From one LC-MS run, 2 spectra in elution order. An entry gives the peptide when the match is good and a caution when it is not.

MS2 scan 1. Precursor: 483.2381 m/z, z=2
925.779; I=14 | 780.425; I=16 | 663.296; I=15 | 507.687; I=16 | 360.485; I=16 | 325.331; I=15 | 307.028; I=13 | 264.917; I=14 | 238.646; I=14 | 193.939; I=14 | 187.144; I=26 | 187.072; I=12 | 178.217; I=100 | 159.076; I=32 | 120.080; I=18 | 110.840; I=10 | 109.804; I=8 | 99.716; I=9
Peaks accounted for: -
Leading candidate: unidentified

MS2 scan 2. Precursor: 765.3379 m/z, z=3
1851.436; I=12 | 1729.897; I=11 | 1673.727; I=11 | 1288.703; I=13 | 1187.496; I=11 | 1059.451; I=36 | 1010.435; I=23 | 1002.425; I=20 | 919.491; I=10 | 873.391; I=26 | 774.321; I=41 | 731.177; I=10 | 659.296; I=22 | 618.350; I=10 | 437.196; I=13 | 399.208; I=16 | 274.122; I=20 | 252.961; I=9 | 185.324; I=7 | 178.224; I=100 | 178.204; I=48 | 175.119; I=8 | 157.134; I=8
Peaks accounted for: -
Leading candidate: no confident match

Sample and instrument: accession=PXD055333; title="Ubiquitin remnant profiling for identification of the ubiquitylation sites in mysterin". Organism(s): Homo sapiens. Sample conditions: strain: HEK293T; material: cells; genotype: mysterin ATPase mutant (K2426A/K2775A) overexpression; extract: K-ε-GG ubiquitin remnant peptide enrichment. Digestion of the proteins employed trypsin. Acquisition details: instrument Orbitrap Fusion Lumos, fragmentation HCD.